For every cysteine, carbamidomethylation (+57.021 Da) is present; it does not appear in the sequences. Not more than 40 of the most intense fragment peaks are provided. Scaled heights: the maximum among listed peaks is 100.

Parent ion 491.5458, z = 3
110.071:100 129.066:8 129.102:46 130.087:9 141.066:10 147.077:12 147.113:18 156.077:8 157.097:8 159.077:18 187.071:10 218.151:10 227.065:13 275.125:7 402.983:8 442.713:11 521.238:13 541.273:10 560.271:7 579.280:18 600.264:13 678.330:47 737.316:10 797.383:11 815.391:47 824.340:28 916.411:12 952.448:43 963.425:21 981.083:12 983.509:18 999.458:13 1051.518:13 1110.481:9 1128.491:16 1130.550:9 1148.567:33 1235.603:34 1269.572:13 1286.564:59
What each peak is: 110.071 = H immonium, 159.077 = a(2)+, 187.071 = b(2)+, 442.713 = y(7)++, 600.264 = y(10)++, 999.458 = y(8)+, 1110.481 = y(9)-H2O+, 1128.491 = y(9)+, 1286.564 = y(11)+
ID: GESAEDKEHEEGR (0.90)
Modified residues: none
Chemical formula: C57H89N19O27
Intensity explained: 31%
Backbone bonds with an ion: 5 of 12
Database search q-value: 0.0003
Protein: Hepatoma-derived growth factor-related protein 2 (HDGFL2, Q7Z4V5)
Protein's organism: Homo sapiens
Residues whose order the peaks leave open: G1-E2, K7-R13

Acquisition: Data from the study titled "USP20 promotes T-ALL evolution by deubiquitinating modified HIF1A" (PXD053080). Organism: Homo sapiens. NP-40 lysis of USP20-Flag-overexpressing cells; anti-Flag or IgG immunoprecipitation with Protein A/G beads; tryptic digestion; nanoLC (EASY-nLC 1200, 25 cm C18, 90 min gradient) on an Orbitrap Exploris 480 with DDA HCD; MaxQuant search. Sample conditions: material: cell lysate immunoprecipitate; genotype: USP20-Flag overexpression; treatment: anti-Flag (USP20-Flag) pull-down. The protease used was trypsin. The mass spectrometer was Orbitrap Exploris 480. Fragment m/z values are singly charged equivalents where a charge could be assigned, and as recorded otherwise.